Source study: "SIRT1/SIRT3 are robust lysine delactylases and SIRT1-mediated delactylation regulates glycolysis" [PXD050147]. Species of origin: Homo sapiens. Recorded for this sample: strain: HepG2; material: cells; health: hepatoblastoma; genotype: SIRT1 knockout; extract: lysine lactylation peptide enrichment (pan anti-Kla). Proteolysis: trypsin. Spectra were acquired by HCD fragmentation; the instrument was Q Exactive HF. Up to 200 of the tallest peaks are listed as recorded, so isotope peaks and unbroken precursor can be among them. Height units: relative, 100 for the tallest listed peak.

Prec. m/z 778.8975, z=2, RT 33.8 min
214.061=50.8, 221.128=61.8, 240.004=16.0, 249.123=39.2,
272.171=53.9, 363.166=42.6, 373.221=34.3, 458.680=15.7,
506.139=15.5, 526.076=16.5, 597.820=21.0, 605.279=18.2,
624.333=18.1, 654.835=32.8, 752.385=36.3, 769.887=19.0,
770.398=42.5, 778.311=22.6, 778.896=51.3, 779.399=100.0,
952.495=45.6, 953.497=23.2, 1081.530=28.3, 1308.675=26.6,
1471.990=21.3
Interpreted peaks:
  272.17 y2
  373.22 y3
  624.33 y5
  752.39 y6
  952.50 y7
  1081.53 y8
  597.82 y9 2+
  1308.68 y10
  654.84 y10 2+
  249.12 b2
  363.17 b3
  221.13 a2
  769.89 precursor-H2O 2+
  778.90 precursor 2+
  953.50 y7 13C
Best match: TFNLEK(+72.02)QNHTPR (moderate)
Observed mass: 1555.780 Da